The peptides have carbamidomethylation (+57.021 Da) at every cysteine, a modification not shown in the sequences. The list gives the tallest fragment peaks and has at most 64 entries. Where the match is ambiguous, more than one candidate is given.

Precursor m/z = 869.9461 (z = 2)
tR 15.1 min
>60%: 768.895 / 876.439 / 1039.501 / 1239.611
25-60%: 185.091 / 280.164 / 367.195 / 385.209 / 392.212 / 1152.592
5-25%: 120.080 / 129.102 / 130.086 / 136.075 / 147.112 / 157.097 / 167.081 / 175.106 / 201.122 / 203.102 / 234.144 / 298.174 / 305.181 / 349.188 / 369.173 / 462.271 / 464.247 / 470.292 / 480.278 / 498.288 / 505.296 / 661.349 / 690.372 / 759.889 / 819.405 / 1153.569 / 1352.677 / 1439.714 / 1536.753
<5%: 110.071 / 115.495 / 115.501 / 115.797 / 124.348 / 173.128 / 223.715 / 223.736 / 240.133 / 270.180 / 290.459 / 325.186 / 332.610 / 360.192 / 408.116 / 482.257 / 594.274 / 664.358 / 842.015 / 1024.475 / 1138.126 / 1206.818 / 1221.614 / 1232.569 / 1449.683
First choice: TTPSLSLYGENALSASK
Estimated confidence: 0.99
Next best: none
PTMs: none
Elemental formula: C75H123N19O28
Theoretical neutral mass: 1737.8785 Da
Error: -0.5 ppm
Protein: Probable glutamate--tRNA ligase, cytoplasmic (gluS, Q54KB8)
Location: 70-86
Species: Dictyostelium discoideum
Precursor neutral mass: 1737.878 Da
Peak labels:
y1-H2O	129.102
y1-NH3	130.086
Imm-Y	136.075
y1	147.112
int. SL-CO	173.128
a2	175.106
b2-H2O	185.091
int. SL	201.122
b2	203.102
y2	234.144
int. PSL-H2O	280.164
int. PSL	298.174
y3	305.181
b4-H2O	369.173
int. PSLS	385.209
y4	392.212
b5-H2O	482.257
int. PSLSL	498.288
y5	505.296
int. PSLSLY	661.349
y7	690.372
y15-H2O^2	759.889
y15^2	768.895
y9	876.439
y10	1039.501
y11	1152.592
y12-H2O	1221.614
y12	1239.611

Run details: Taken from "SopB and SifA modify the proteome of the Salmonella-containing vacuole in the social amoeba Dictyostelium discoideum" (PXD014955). Species in the dataset: Dictyostelium discoideum and Salmonella enterica subsp. enterica serovar Typhimurium str. 14028S. Sample details: fraction: gel slice 4. The sample was digested using trypsin. Instrument used: Q Exactive. Fragmentation used: HCD.